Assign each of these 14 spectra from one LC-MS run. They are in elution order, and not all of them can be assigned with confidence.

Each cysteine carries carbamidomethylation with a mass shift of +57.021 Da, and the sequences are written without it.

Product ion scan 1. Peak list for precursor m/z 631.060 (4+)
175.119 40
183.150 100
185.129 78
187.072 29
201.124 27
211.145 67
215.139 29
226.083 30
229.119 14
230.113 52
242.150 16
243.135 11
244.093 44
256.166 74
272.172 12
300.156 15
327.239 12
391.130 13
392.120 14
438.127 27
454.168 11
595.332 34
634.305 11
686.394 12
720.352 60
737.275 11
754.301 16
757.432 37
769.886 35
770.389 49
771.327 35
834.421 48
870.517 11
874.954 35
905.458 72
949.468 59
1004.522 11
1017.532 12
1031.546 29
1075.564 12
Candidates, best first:
- AVENGN[Deamidated]GEPLVGNYRPPCPVHSR with an M+1 precursor | less likely, 35%
- AVENGNGEPLVGNYRPPCPVHSR with an M+2 precursor | less likely, 30%
- AVEN[Deamidated]GNGEPLVGNYRPPCPVHSR with an M+1 precursor | less likely, 25%
Observed mass: 2520.211 Da (M+1 peak)
Peak assignments (best match): 175.12: y1, 300.16: b3, 595.33: y5, 720.35: y12(2+), 754.30: b8-18, 769.89: y13(2+), 770.39: y13(2+) 13C, 874.95: y15(2+), 949.47: y8

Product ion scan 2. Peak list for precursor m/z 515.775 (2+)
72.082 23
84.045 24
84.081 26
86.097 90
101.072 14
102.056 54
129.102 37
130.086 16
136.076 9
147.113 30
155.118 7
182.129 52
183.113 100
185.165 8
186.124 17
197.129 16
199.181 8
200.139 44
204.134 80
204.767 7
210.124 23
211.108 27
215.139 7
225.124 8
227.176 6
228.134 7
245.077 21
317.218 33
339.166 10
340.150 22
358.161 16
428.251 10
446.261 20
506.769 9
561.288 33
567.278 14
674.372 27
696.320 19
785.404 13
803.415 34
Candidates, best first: unidentified
Observed mass: 1029.535 Da

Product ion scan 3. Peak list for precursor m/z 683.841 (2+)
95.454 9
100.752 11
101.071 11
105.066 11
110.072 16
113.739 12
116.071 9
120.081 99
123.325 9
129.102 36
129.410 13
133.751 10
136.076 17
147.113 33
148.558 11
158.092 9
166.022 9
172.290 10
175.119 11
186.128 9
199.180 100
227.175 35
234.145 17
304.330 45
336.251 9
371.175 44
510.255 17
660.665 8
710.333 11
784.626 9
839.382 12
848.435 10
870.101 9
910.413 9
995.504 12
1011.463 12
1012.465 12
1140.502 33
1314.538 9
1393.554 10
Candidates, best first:
- LLETGE[Methyl]AEFESK | more likely than not, 70%
- other | less likely, 30%
Observed mass: 1365.667 Da
Peak assignments: 120.08: F immonium, 129.10: y1-18, 147.11: y1, 199.18: a2, 227.18: b2, 234.15: y2, 510.26: y4, 710.33: y6, 910.41: y8, 1011.46: y9, 1012.47: y9 13C, 1140.50: y10

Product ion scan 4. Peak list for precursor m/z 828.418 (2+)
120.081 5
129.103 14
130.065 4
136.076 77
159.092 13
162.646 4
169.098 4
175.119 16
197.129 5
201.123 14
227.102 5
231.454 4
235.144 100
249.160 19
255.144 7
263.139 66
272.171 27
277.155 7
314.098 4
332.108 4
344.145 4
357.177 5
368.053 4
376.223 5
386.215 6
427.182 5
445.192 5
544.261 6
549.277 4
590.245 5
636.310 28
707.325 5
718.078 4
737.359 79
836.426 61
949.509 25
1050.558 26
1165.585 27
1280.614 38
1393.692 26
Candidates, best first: none found
Observed mass: 1654.821 Da

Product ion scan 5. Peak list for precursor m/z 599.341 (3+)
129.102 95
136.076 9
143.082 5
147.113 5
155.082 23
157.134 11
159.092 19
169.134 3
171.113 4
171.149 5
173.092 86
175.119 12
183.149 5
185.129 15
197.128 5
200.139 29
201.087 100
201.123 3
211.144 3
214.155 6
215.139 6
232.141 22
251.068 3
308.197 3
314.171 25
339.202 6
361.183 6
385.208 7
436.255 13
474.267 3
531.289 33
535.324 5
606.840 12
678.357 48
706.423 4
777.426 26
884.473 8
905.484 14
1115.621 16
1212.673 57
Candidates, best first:
- AELAAKPPIQVFGIEGR | almost certain, 99%
Elemental formula: C82H134N22O23
Observed mass: 1795.001 Da
Peptide ends: one end was not made by the enzyme
Peak assignments: 143.08: internal-AA, 157.13: internal-LA-28, 171.11: internal-GI, 173.09: a2, 175.12: y1, 183.15: internal-PI-28, 185.13: internal-LA, 200.14: internal-AK, 201.09: b2, 211.14: internal-PI, 232.14: y2, 308.20: internal-PPI, 314.17: b3, 339.20: internal-PIQ, 361.18: y3, 385.21: b4, 436.26: internal-PPIQ, 474.27: y4, 531.29: y5, 535.32: internal-PPIQV, 606.84: y11(2+), 678.36: y6, 777.43: y7, 905.48: y8, 1115.62: y10, 1212.67: y11

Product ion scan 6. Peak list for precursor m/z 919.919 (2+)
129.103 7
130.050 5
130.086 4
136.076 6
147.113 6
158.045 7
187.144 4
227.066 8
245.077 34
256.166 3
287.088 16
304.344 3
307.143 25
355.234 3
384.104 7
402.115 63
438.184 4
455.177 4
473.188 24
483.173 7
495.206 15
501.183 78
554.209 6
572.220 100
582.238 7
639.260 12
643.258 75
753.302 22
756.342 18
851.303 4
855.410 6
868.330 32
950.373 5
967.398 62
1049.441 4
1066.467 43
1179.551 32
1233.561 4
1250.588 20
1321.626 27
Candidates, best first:
- ADDDVAALVVDNGSGMCK with an M+2 precursor | highly likely, 90%
Elemental formula: C73H121N21O30S2
Observed mass: 1837.823 Da (M+2 peak)
Peak assignments: 129.10: y1-18, 130.09: y1-17, 147.11: y1, 256.17: internal-AAL, 307.14: y2, 355.23: internal-VAAL, 438.18: y3, 495.21: y4, 582.24: y5, 639.26: y6, 753.30: y7, 851.30: y8-17, 868.33: y8, 950.37: y9-17, 967.40: y9, 1049.44: y10-17, 1066.47: y10, 1179.55: y11, 1233.56: y12-17, 1250.59: y12, 1321.63: y13

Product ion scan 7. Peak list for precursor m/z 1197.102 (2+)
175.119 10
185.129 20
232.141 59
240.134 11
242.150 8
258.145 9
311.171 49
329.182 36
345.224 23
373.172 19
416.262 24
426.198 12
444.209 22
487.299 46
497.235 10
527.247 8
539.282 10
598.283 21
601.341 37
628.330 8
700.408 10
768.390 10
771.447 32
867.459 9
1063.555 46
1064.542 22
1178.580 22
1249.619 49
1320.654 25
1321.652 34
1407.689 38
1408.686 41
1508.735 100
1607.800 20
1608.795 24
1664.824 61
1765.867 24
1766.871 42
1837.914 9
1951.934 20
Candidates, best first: unassigned
Observed mass: 2392.189 Da

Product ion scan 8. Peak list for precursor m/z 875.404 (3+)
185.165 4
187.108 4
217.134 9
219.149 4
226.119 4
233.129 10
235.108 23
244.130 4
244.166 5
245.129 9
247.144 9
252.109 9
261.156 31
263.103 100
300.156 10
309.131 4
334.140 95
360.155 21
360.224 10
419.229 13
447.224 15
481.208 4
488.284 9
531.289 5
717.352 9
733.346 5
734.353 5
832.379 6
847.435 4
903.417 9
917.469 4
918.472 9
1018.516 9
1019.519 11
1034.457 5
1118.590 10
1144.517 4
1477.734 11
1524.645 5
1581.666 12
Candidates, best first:
- FDAIFVVGGHGPMFDMADNDQVNK | almost certain, 99%
Elemental formula: C116H170N30O36S2
Observed mass: 2623.190 Da
Peptide ends: one end was not made by the enzyme
Peak assignments: 219.15: internal-FV-28, 235.11: a2, 244.13: y2-17, 247.14: internal-FV, 252.11: internal-GGH, 261.16: y2, 263.10: b2, 300.16: internal-DAI, 309.13: internal-GGHG, 334.14: b3, 360.22: y3, 419.23: a4, 447.22: b4, 488.28: y4, 717.35: y6, 832.38: y7, 903.42: y8, 1034.46: y9, 1524.65: y13, 1581.67: y14

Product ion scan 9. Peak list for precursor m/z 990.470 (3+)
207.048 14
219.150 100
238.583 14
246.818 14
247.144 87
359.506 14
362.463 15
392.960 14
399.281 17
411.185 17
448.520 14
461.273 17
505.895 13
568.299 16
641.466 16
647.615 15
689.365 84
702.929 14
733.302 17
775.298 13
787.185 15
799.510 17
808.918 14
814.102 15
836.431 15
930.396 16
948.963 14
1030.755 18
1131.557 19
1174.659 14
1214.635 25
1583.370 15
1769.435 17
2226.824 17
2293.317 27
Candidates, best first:
- FVVN[Deamidated]DEDMFGEPNFIGHAIFPMNSLK | less likely, 25%
- FVVNDEDMFGEPN[Deamidated]FIGHAIFPMNSLK | less likely, 20%
- FVVNDEDMFGEPNFIGHAIFPMNSLK with an M+1 precursor | less likely, 15%
- other | about even, 40%
Observed mass: 2968.388 Da
Peak assignments (best match): 219.15: a2, 247.14: b2, 461.27: y4, 689.37: y6, 836.43: y7, 1214.64: y11

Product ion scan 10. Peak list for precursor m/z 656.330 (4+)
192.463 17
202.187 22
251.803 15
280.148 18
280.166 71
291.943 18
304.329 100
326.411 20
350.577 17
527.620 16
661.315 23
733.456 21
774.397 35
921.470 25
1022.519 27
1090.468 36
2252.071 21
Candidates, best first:
- NHFREDGYAPVTVITFLDELER with an M+1 precursor | about even, 60%
- other | about even, 40%
Observed mass: 2621.291 Da (M+1 peak)
Peak assignments: 661.32: y5, 774.40: y6, 921.47: y7, 1022.52: y8, 1090.47: b9

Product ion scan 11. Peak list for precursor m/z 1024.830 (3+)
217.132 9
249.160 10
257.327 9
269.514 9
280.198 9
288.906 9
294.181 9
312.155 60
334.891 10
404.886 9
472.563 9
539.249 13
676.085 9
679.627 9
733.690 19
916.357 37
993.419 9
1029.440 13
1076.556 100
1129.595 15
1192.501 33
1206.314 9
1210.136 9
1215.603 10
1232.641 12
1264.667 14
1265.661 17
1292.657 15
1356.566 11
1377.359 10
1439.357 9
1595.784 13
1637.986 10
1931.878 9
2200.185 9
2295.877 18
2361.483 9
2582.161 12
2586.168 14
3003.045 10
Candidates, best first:
- FTLTVRPAENYPVDLYYLMDMSSSMK with an M+1 precursor | about even, 60%
- other | about even, 40%
Observed mass: 3071.468 Da (M+1 peak)
Peak assignments: 539.25: y5, 916.36: y8, 1029.44: y9, 1129.60: b10, 1192.50: y10, 1264.67: a11, 1265.66: a11 13C, 1292.66: b11

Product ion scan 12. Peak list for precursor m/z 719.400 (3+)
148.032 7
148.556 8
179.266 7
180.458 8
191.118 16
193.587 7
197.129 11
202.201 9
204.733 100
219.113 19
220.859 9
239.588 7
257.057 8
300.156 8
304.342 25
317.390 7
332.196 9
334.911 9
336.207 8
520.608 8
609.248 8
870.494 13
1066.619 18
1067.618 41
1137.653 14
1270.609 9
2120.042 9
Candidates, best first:
- FALEGLSEGLAPVLAHFNIR with an M+2 precursor | highly likely, 90%
Elemental formula: C100H156N26O27
Observed mass: 2155.178 Da (M+2 peak)
Peak assignments: 191.12: a2, 219.11: b2, 300.16: internal-LEG, 332.20: b3, 870.49: y7, 1066.62: y9, 1067.62: y9 13C, 1137.65: y10

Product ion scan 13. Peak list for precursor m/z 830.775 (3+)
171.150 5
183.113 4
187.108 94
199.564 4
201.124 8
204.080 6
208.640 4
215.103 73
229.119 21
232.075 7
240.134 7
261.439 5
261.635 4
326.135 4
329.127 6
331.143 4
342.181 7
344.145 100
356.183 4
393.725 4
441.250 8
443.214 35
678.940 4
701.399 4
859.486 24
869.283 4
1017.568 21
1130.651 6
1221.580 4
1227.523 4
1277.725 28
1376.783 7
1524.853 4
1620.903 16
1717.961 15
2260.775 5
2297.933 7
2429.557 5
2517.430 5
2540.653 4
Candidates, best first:
- DVEVVCAPPFVFLSEVQGSLR[Methyl]K | less likely, 25%
- DVEVVCAPPFVFLSE[Methyl]VQGSLRK | less likely, 15%
- other | about even, 60%
Observed mass: 2489.303 Da
Peak assignments (best match): 183.11: internal-LS-18, 187.11: a2, 201.12: internal-LS, 204.08: internal-CA-28, 215.10: b2, 229.12: internal-VE, 232.08: internal-CA, 326.14: b3-18, 329.13: internal-CAP, 331.14: internal-VCA, 342.18: internal-PPF, 344.15: b3, 441.25: internal-PPFV, 443.21: b4, 701.40: internal-PPFVFL, 859.49: y15(2+), 1017.57: y9, 1130.65: y10, 1277.73: y11, 1376.78: y12, 1620.90: y14, 1717.96: y15

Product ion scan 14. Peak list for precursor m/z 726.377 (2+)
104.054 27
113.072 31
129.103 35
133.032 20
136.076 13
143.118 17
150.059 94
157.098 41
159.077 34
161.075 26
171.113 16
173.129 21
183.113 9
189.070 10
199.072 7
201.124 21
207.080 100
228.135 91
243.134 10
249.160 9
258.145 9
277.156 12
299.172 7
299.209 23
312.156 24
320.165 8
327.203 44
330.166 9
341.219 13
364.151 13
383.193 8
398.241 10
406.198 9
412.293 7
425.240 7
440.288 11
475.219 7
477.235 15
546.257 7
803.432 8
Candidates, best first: no confident match
Observed mass: 1450.739 Da

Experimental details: Digestion enzyme: trypsin. Data acquired on Q Exactive.